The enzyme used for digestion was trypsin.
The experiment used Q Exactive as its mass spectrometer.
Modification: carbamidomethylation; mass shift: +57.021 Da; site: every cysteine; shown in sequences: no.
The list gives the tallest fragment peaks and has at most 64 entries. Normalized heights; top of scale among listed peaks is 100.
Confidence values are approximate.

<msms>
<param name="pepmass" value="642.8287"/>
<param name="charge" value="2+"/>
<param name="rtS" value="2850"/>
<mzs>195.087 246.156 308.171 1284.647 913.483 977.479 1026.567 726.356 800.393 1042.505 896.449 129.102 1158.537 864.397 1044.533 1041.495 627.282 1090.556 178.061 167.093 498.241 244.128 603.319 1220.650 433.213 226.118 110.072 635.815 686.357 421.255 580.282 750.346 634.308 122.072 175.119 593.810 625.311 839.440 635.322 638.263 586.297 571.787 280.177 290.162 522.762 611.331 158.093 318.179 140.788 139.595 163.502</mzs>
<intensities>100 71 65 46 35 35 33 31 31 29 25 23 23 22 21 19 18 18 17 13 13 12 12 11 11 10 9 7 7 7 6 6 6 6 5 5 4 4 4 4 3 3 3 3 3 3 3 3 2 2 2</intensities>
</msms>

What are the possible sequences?
GHILNM(+15.99)GIGGSGR (0.99)

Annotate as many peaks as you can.
mz,ion
195.087,b2
308.171,b3
1284.647,precursor
913.483,y10-CH4SO
977.479,y10
1026.567,y11-CH4SO
800.393,y9-CH4SO
864.397,y9
1090.556,y11
167.093,a2
603.319,y7
433.213,y5
110.072,imm. H
686.357,y8-CH4SO
421.255,b4
750.346,y8
634.308,precursor-NH3 2+
175.119,y1
586.297,y7-NH3
280.177,a3
290.162,b3-H2O
158.093,y1-NH3